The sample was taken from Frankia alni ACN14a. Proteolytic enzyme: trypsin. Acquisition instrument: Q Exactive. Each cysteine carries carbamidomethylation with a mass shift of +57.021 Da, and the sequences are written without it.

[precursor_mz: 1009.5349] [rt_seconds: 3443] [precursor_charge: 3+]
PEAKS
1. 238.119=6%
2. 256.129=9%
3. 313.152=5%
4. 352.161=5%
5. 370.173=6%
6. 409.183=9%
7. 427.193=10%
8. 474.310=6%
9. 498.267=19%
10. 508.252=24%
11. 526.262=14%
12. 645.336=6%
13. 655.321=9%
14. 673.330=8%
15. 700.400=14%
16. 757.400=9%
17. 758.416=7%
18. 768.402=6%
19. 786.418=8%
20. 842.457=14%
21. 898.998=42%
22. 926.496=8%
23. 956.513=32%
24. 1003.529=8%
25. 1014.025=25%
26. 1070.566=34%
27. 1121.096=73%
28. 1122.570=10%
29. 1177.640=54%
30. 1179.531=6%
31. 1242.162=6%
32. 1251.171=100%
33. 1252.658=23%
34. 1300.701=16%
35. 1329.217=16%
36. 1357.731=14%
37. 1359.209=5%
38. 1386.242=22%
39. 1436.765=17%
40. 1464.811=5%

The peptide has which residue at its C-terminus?
Arginine (R)

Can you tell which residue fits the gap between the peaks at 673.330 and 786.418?
The spacing comes out at 113.088. That corresponds to leucine or isoleucine (L/I), residue mass 113.084.

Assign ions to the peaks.
1251.171 is y23^2, 1121.096 is y21^2, 1177.640 is y22^2, 898.998 is y17^2, 1070.566 is y20^2, 956.513 is y18^2, 1014.025 is y19^2, 508.252 is b7-H2O, 1386.242 is y27^2, 498.267 is a7, 1436.765 is y28^2, 1329.217 is y25^2, 1300.701 is y24^2, 1357.731 is y26^2, 700.400 is y6, 526.262 is b7, 842.457 is y16^2, 427.193 is b6, 256.129 is b3, 409.183 is b6-H2O, 757.400 is y14^2, 655.321 is b8-H2O, 1003.529 is p-H2O^3, 786.418 is b9, 673.330 is b8, 926.496 is y8, 758.416 is a9, 474.310 is y4, 645.336 is a8, 768.402 is b9-H2O, 1242.162 is y23-H2O^2, 238.119 is b3-H2O, 370.173 is b5, 352.161 is b5-H2O, 313.152 is b4

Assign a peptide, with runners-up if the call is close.
GPTGGGVFLTLDDLGLGSSTVRPEPELVSR, confident

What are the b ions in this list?
b3, b4, b5, b6, b7, b8 and b9.